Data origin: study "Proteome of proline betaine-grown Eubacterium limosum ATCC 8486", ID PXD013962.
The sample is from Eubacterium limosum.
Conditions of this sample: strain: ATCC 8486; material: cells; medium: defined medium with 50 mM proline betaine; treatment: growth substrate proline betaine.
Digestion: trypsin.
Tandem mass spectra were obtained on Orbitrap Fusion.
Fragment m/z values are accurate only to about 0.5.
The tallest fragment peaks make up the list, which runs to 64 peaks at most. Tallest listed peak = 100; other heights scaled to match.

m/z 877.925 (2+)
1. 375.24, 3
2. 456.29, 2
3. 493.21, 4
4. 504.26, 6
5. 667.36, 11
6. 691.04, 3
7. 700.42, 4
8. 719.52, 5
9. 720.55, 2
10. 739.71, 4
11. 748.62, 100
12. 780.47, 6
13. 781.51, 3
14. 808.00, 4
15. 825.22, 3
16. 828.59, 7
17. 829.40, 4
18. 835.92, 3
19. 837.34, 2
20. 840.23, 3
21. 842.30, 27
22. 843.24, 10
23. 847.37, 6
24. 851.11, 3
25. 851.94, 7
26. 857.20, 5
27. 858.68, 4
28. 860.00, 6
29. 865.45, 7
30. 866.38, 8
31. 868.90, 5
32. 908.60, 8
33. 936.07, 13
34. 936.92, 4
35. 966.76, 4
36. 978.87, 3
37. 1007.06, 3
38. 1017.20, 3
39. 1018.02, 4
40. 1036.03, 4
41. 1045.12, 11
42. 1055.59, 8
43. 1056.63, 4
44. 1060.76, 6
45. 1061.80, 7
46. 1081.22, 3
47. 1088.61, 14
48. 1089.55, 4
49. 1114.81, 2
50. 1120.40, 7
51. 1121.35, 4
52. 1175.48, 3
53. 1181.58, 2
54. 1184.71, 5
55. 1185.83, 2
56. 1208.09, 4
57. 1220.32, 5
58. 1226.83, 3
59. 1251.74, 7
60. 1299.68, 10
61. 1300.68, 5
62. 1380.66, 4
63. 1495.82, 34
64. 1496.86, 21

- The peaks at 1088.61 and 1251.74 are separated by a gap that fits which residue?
  The spacing of 163.13 matches tyrosine (Y), whose residue mass is 163.06.

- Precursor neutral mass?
  Evaluating 2 × (m/z − 1.00728) gives 1753.835 Da.

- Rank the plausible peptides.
  VC[Carbamidomethyl]PVDEFQIYETVR [high, 99%]

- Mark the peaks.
  y3 (375.24), y4 (504.26), y5 (667.36), y6 (780.47), y7 (908.60), y8 (1055.59), y9 (1184.71), y10 (1299.68), y12 (1495.82), y12(2+) (748.62), y13(2+) (828.59), b4 (456.29), b6 (700.42), b7 (847.37), b9 (1088.61), b10 (1251.74), b11 (1380.66), y6 isotope (781.51), y8 isotope (1056.63), b9 isotope (1089.55), y9 isotope (1185.83), y10 isotope (1300.68), y12 isotope (1496.86)

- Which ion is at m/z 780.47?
  It is y6 at m/z 780.47: the last 6 residues (IYETVR), charge 1+.

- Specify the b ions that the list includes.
  b4, b6, b7, b9, b10 and b11.

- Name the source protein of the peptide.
  Porphobilinogen deaminase (hemC, A0ABT5UPP7), residues 704 to 717.

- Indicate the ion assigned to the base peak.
  The peak at m/z 748.62 is y12(2+): the last 12 residues (PVDEFQIYETVR), charge 2+.